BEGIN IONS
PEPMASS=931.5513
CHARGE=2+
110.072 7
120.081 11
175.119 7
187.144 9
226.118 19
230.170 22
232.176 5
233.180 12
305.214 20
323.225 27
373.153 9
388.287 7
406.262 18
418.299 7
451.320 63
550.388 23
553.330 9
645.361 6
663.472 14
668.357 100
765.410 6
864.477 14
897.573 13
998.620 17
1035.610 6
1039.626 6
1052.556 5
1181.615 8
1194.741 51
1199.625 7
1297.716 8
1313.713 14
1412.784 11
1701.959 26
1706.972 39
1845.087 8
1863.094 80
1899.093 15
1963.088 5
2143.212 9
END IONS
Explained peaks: 451.32 is y1; 550.39 is y2; 663.47 is y3; 897.57 is y5; 998.62 is y6; 1194.74 is y8; 406.26 is b1; 553.33 is b2; 668.36 is b3; 765.41 is b4; 864.48 is b5; 1052.56 is b7; 1199.63 is b8; 1181.62 is b8-H2O; 645.36 is PVTSFL internal; 120.08 is imm(F); 305.21 is intact tag
Match: (+304.21)-TFDPVTSFLVK(+304.21)
Match confidence: 0.99
Modifications: a TMTpro tag on the N-terminus and a TMTpro tag on K11
Elemental formula: C76[13C]14H142N14[15N]4O23
Calculated monoisotopic mass: 1861.0846 Da
Backbone bonds with an ion: 10 of 10
Species: Python bivittatus
Order not shown by the fragments: none

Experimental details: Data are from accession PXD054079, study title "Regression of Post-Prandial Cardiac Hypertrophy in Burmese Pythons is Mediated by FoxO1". This one is from Python bivittatus. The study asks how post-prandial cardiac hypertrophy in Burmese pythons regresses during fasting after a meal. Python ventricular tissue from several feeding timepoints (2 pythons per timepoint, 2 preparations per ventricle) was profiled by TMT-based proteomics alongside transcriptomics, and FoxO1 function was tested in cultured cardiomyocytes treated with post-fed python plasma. Experimental condition: material: heart ventricle tissue; mixed: pooled feeding timepoints (TMT multiplex). Protease used: trypsin. These spectra were measured on Q Exactive HF-X. Where isotope peaks gave a fragment's charge, it was converted to its singly charged m/z.